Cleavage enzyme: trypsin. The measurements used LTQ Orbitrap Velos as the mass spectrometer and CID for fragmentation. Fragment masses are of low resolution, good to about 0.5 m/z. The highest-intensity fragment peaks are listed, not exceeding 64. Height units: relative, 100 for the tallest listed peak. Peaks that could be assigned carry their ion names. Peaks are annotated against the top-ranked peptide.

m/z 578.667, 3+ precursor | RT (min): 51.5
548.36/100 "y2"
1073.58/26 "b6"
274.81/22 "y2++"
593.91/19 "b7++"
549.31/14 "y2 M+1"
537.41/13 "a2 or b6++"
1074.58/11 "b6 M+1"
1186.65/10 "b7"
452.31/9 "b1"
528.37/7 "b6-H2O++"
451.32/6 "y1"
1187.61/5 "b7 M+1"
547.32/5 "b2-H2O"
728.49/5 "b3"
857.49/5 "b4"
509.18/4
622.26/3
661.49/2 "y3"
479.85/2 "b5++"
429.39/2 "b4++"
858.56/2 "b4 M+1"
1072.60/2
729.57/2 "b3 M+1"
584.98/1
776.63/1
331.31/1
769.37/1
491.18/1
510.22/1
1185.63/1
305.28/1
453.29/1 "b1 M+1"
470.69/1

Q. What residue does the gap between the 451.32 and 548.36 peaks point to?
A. The observed gap, 97.04, agrees with the residue mass of proline (P), 97.05.

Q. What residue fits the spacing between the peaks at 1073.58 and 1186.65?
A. Peak-to-peak difference 113.07; matches leucine or isoleucine (L/I), residue mass 113.08.

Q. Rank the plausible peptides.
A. (+304.21)-FLYETDIPK(+304.21) [99%]

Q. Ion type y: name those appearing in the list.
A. y1, y2 and y3.

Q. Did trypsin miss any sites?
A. The peptide contains none.